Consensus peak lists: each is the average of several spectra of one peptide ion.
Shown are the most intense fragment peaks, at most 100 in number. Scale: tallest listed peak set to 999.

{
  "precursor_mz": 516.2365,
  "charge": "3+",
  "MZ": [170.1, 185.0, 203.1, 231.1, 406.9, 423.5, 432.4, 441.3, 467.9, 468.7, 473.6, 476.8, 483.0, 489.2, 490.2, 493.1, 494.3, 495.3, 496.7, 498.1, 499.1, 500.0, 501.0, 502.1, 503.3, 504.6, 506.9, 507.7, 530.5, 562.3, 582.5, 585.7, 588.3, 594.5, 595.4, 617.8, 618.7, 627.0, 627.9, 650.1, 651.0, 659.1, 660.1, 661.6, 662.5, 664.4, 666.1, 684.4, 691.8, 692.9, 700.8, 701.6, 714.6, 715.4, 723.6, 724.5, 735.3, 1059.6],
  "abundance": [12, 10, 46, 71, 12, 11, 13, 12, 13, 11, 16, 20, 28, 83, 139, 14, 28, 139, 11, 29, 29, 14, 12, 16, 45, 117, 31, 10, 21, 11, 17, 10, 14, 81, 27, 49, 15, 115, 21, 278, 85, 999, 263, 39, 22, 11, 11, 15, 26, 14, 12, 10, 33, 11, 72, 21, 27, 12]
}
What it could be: {"TEEKPVQM[Oxidation]M[Oxidation]FM[Oxidation]K": 0.99}
Modified residues: oxidation on M8, oxidation on M9 and oxidation on M11 | Elemental formula: C65H107N15O22S3 | Calculated monoisotopic mass: 1545.6877 Da | Explained intensity: 52% | Cleavages seen: 6 of 11 | Order not fixed by the main ion series: P5-Q7, M8-F10, M11-K12
Fragment ions: 203.1 [a2], 231.1 [b2], 530.5 [y8^2+], 594.5 [y9^2+], 627.0 [b10^2+], 650.1 [y10-H2O^2+], 659.1 [y10^2+], 691.8 [b11-H2O^2+], 723.6 [y11^2+], 735.3 [y5]

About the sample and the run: The biological material was derived from Rattus norvegicus. MS/MS fragmentation: CID. Fragment masses are of low resolution, good to about 0.5 m/z.